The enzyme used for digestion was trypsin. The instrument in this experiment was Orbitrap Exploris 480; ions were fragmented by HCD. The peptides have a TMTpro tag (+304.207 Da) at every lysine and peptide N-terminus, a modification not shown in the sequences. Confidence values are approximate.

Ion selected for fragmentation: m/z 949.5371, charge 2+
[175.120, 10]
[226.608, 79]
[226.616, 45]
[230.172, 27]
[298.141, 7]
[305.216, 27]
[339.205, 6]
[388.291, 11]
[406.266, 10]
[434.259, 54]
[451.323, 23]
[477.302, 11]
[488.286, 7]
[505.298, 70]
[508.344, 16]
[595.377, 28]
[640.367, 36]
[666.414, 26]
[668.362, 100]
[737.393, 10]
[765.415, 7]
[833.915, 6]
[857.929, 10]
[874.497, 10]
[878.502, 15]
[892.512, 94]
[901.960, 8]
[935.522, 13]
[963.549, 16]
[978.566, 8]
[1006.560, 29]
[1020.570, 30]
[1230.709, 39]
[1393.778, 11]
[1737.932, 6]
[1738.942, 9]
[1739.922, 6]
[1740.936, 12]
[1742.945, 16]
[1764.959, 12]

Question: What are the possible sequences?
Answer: EAYPLGAPEASGK (99%)

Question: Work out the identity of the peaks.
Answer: 668.362 (b3) | 892.512 (y6) | 505.298 (b2) | 434.259 (b1) | 1230.709 (y10) | 640.367 (a3) | 1020.570 (y8) | 1006.560 (b7) | 595.377 (y3) | 305.216 (cleaved tag) | 666.414 (y4) | 451.323 (y1) | 508.344 (y2) | 963.549 (y7) | 878.502 (b5) | 935.522 (b6) | 1393.778 (y11) | 477.302 (a2) | 406.266 (a1) | 874.497 (y6-H2O) | 978.566 (a7) | 298.141 (internal APE) | 765.415 (b4) | 339.205 (internal PLGA)

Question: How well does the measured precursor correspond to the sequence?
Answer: Taking 949.5294 as the calculated m/z, the error equals +8.1 ppm.

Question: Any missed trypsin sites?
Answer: Missed cleavages: none.

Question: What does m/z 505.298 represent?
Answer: That's b2 at m/z 505.298, in other words the first 2 residues (EA), charge 1+.

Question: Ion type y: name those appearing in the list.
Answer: y1, y2, y3, y4, y6, y7, y8, y10 and y11.